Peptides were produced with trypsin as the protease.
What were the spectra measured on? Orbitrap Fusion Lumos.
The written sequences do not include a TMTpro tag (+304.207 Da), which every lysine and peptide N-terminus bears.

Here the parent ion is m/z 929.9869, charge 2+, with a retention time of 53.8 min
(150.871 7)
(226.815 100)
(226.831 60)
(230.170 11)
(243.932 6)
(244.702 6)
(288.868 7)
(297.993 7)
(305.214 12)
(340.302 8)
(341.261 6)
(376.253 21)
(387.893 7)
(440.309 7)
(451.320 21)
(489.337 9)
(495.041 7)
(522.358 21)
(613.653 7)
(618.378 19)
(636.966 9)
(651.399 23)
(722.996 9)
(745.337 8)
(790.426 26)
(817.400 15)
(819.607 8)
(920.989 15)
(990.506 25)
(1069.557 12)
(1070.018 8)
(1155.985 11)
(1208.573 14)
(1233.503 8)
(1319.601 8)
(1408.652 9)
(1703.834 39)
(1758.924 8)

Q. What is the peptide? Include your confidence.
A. ALEGDAEW[+31.9898]EAK (highly likely, 90%)

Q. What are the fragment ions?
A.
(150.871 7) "?"
(226.815 100) "?"
(226.831 60) "?"
(230.170 11) "?"
(243.932 6) "?"
(244.702 6) "?"
(288.868 7) "?"
(297.993 7) "?"
(305.214 12) "tag ion"
(340.302 8) "?"
(341.261 6) "?"
(376.253 21) "b1"
(387.893 7) "?"
(440.309 7) "?"
(451.320 21) "y1"
(489.337 9) "b2"
(495.041 7) "?"
(522.358 21) "y2"
(613.653 7) "?"
(618.378 19) "b3"
(636.966 9) "?"
(651.399 23) "y3"
(722.996 9) "?"
(745.337 8) "?"
(790.426 26) "b5"
(817.400 15) "?"
(819.607 8) "?"
(920.989 15) "precursor-H2O(2+)"
(990.506 25) "b7"
(1069.557 12) "y6"
(1070.018 8) "?"
(1155.985 11) "?"
(1208.573 14) "b8"
(1233.503 8) "?"
(1319.601 8) "b9-H2O"
(1408.652 9) "b10"
(1703.834 39) "?"
(1758.924 8) "?"